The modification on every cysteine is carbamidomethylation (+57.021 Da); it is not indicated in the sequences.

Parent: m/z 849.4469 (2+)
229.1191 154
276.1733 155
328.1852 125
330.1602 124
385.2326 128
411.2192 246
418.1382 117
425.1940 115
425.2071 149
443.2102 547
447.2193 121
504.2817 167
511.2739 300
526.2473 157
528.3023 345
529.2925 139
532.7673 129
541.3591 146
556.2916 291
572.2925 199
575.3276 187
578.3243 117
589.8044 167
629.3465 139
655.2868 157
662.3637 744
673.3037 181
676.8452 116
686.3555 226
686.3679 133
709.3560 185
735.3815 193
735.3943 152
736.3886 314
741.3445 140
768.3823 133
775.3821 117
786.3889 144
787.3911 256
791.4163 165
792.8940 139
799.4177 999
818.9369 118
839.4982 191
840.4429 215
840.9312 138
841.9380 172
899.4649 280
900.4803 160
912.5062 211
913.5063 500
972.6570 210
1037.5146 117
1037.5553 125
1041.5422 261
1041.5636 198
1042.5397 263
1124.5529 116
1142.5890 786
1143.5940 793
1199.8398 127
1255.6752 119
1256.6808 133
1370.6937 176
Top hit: LDVDITELHSWITR, probability 99%
Modified residues: none
Monoisotopic mass: 1696.8784 Da
Precursor error: +0.5 ppm
Intensity explained: 53%
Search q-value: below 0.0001
Protein match: Dystrophin (DMD, P11532)
Protein positions: 724-737
Organism: Homo sapiens
Order not fixed by the main ion series: W11-R14
What each peak is: 799.4177 y6; 1143.5940 y9 M+1; 1142.5890 y9; 662.3637 y5; 443.2102 b4; 528.3023 a5; 556.2916 b5; 899.4649 b8; 1042.5397 y8 M+1; 1041.5422 y8; 840.4429 precursor-H2O++; 912.5062 y7; 575.3276 y4; 1370.6937 y11; 229.1191 b2; 735.3943 y12++; 425.2071 b4-H2O; 786.3889 b7; 792.8940 y13++; 840.9312 precursor-NH3++; 768.3823 b7-H2O; 1256.6808 y10 M+1; 328.1852 b3; 1255.6752 y10; 676.8452 y11-H2O++

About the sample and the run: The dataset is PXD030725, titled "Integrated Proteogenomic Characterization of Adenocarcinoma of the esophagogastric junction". organism=Homo sapiens. Recorded for this sample: material: esophagogastric junction tissue. Peptides were produced with trypsin as the protease. What were the spectra measured on? autoflex.